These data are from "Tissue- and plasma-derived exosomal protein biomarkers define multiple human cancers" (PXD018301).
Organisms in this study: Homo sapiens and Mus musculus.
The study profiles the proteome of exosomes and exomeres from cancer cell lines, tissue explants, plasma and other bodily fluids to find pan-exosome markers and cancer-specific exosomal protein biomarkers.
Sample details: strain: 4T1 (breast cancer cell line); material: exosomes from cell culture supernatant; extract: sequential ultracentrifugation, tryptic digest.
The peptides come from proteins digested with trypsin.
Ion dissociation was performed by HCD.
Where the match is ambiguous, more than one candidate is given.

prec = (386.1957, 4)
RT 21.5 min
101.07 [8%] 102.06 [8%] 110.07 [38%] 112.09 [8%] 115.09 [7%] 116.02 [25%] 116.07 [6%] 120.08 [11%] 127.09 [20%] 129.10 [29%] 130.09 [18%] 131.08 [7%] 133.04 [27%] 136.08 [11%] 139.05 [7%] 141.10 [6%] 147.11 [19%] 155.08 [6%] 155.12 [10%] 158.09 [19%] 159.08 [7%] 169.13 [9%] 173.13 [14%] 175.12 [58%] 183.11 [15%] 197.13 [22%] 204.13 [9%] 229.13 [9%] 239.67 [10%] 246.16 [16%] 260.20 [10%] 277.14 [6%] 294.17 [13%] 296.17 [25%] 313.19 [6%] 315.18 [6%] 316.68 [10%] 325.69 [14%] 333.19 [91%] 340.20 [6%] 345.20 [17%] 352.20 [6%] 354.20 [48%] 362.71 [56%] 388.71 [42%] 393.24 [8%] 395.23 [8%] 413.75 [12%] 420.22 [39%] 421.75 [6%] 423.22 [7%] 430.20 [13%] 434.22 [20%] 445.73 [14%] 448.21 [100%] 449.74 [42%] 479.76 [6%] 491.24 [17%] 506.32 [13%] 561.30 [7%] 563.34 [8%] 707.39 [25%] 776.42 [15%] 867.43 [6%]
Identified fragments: y1 +R 175.12, y2 +A 246.16, y3 +S 333.19, y4 +D 448.21, y5 +L 561.30, b2 +HR 294.17, b3 +V 393.24, b4 +I 506.32, b5 +G 563.34, b6++ +S 325.69, b7 +G 707.39, b7++ 354.20, b8 +C(+57.02) 867.43, b8++ 434.22, b9++ +N 491.24, y1-NH3 158.09, y2-NH3 229.13, y3-H2O 315.18, y4-H2O 430.20, b2-NH3 277.14, b6-H2O++ 316.68, b7-H2O++ 345.20, internal-SA-CO 131.08, internal-SA 159.08, Imm-H 110.07, Imm-R-NH3 112.09, Imm-C(cam) 133.04
Sequence: HRVIGSGC(+57.02)NLDSAR
Reliability: very strong
Mods: carbamidomethylation on C8
Intensity explained: 52%
Cleavages seen: 12 of 13
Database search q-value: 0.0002